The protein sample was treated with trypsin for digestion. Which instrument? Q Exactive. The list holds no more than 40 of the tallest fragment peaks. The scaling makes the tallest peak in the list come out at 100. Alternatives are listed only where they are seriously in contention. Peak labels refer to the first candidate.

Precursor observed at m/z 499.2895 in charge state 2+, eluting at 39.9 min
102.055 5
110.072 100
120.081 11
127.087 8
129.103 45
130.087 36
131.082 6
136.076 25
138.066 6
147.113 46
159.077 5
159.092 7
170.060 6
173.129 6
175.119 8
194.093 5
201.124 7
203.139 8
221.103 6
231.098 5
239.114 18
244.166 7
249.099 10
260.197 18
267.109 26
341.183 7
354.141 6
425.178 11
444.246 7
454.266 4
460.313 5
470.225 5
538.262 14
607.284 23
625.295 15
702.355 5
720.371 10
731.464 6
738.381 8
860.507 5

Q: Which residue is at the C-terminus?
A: Lysine, K.

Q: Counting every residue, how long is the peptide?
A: 9 residues long.

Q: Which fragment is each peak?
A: 147.113 y1+ +K, 260.197 y2+ +I, 460.313 y4+ +SL, 731.464 y7+ +SAI, 860.507 y8+ +E, 267.109 b2+ +HE, 354.141 b3+ +S, 425.178 b4+ +A, 538.262 b5+ +I, 625.295 b6+ +S, 738.381 b7+ +L, 129.103 y1-H2O+, 130.087 y1-NH3+, 249.099 b2-H2O+, 607.284 b6-H2O+, 720.371 b7-H2O+, 239.114 a2+, 131.082 int(SA-CO), 159.077 int(SA), 173.129 int(IS-CO), 201.124 int(IS), 102.055 Imm-E, 110.072 Imm-H

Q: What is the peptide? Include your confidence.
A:
#1 HESAISLIK, high, 99%

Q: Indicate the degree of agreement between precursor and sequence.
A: The theoretical value, m/z 499.2875, yields a relative error of +4.1 ppm.

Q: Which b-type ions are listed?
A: b2, b3, b4, b5, b6 and b7.